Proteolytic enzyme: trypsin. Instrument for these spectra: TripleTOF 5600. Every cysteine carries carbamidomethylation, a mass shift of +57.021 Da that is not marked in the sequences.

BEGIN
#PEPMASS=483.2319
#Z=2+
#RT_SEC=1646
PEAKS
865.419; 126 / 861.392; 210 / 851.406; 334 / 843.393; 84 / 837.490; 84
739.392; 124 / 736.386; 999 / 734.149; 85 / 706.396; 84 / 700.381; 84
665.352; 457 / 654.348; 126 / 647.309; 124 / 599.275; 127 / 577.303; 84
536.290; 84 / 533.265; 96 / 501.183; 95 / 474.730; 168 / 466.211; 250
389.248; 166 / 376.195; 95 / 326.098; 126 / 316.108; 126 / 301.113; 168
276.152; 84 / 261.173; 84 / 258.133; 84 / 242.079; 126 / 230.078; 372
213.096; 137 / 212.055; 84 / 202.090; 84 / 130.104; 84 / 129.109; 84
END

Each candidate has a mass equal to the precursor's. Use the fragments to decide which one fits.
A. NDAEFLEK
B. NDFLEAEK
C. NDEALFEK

Answer: A

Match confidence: 0.95
Annotated peaks:
276.152 → y2
665.352 → y5
736.386 → y6
851.406 → y7
230.078 → b2
301.113 → b3